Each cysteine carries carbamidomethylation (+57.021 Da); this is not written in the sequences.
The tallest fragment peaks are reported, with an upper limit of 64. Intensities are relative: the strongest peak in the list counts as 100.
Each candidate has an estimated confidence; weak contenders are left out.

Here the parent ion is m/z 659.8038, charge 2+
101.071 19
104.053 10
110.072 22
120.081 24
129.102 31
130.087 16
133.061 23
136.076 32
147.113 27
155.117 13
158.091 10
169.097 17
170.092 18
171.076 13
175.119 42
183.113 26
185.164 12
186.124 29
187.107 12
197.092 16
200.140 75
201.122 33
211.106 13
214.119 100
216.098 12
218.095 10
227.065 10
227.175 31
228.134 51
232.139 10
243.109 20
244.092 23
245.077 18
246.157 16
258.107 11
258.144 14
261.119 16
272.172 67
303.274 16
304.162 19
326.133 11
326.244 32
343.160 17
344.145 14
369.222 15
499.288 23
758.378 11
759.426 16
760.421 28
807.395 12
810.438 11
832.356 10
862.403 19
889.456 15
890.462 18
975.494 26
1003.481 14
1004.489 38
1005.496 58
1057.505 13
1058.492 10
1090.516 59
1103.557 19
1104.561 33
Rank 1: EVDEQMLNVQN
Estimated confidence: 50%
Also possible: none
Observed mass: 1317.593 Da
Peaks accounted for:
101.071 19 imm Q
104.053 10 imm M
110.072 22 none
120.081 24 none
129.102 31 none
130.087 16 none
133.061 23 y1
136.076 32 none
147.113 27 none
155.117 13 none
158.091 10 none
169.097 17 none
170.092 18 none
171.076 13 none
175.119 42 none
183.113 26 none
185.164 12 none
186.124 29 none
187.107 12 none
197.092 16 none
200.140 75 none
201.122 33 a2
211.106 13 b2-H2O
214.119 100 none
216.098 12 none
218.095 10 none
227.065 10 none
227.175 31 none
228.134 51 none
232.139 10 none
243.109 20 y2-H2O
244.092 23 y2-NH3
245.077 18 none
246.157 16 none
258.107 11 none
258.144 14 none
261.119 16 y2
272.172 67 none
303.274 16 none
304.162 19 none
326.133 11 b3-H2O
326.244 32 none
343.160 17 y3-NH3
344.145 14 b3
369.222 15 none
499.288 23 none
758.378 11 none
759.426 16 none
760.421 28 none
807.395 12 none
810.438 11 none
832.356 10 none
862.403 19 none
889.456 15 none
890.462 18 none
975.494 26 none
1003.481 14 none
1004.489 38 none
1005.496 58 none
1057.505 13 none
1058.492 10 b9
1090.516 59 none
1103.557 19 none
1104.561 33 none

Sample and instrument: This sample is of Homo sapiens origin. Sample conditions: material: brain tissue; clinical group: control. Digested with trypsin. Data were collected with HCD fragmentation on Q Exactive HF.